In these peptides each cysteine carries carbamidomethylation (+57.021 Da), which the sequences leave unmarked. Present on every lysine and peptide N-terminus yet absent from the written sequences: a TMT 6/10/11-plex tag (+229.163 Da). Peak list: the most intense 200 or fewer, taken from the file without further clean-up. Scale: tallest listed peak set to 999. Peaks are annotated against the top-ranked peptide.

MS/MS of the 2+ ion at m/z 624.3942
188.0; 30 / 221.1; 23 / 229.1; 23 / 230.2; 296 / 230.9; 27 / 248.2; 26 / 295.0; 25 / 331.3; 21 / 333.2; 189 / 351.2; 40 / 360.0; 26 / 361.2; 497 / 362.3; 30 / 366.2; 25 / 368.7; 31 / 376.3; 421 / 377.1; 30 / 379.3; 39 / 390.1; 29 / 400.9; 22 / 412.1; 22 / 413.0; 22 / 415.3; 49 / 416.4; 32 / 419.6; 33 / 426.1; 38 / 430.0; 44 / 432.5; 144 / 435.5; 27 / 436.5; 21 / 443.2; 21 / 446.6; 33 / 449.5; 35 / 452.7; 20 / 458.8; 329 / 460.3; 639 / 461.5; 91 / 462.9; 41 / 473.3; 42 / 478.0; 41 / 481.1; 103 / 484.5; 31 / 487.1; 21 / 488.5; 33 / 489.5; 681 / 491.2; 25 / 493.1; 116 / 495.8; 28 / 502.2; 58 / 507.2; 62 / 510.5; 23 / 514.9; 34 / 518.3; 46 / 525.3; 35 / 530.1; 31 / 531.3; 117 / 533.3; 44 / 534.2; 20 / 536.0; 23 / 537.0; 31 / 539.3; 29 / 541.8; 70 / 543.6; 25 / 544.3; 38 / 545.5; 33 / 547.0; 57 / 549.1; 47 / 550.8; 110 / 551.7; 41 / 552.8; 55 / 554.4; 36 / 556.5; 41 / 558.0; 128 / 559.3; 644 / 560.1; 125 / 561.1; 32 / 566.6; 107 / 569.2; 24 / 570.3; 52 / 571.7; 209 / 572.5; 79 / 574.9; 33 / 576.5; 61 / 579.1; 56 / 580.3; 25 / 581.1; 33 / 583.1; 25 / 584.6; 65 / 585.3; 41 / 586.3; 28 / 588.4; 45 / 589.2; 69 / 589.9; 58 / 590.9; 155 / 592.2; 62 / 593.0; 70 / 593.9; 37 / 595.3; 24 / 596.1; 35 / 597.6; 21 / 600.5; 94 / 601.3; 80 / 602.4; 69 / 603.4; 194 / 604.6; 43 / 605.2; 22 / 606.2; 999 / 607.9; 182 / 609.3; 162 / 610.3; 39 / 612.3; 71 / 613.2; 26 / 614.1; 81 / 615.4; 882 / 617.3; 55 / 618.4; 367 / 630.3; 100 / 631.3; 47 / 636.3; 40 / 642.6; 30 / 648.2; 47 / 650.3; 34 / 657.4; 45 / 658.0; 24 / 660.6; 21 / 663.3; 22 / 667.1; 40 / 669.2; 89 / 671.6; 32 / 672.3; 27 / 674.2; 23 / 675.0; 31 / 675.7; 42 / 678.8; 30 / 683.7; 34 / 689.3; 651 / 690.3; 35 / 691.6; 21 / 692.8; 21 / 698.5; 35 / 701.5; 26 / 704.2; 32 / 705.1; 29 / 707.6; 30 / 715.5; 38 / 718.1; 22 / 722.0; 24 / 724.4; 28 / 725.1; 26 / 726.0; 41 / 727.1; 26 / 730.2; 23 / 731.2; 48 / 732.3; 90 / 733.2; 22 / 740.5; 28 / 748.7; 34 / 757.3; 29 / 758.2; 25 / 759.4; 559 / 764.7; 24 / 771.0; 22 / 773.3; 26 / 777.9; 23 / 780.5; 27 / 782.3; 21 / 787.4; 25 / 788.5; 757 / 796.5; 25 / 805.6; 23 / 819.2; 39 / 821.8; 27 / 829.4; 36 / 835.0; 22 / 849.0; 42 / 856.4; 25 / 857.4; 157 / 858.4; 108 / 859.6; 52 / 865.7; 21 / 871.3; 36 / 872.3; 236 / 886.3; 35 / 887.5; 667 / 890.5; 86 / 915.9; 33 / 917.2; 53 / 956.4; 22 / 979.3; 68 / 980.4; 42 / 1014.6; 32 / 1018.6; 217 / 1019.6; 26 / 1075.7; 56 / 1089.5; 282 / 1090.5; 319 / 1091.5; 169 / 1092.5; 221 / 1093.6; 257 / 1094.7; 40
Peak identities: 376.3 [y1 +K]; 489.5 [y2 +L]; 618.4 [y3 +E]; 689.3 [y4 +A]; 788.5 [y5 +V]; 887.5 [y6 +V]; 361.2 [b1 +M]; 460.3 [b2 +V]; 559.3 [b3 +V]; 630.3 [b4 +A]; 759.4 [b5 +E]; 872.3 [b6 +L]; 333.2 [a1]; 531.3 [a3]; 615.4 [parent-H2O++]; 362.3 [b1 13C]; 377.1 [y1 13C]; 461.5 [b2 13C]; 560.1 [b3 13C]; 631.3 [b4 13C]; 690.3 [y4 13C]
Top candidate: MVVAELK
Assignment confidence: 99%
Mods: only the fixed ones
Formula: C51[13C]8H104N10[15N]2O14S
Error: +1.1 ppm
Bond coverage: 6 of 6
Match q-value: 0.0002
From protein: A-kinase anchor protein 9 (Akap9, Q70FJ1)
Neutral mass: 1246.774 Da
Order not fixed by the main ion series: none

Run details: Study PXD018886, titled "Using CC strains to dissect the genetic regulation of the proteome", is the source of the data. organism=Mus musculus. Liver proteomes from male and female mice of 58 Collaborative Cross inbred strains were profiled to study genetic and sex regulation of protein abundance and map protein QTLs. Samples were multiplexed in twelve TMT11plex sets with a pooled reference channel, each fractionated before LC-MS/MS. Conditions of this sample: material: liver; strain: Collaborative Cross inbred strains (mixed); mixed: 10 Collaborative Cross mice of both sexes plus pooled reference channel. Digested with trypsin. These are CID spectra acquired on Orbitrap Fusion Lumos. Fragment masses are of low resolution, good to about 0.5 m/z.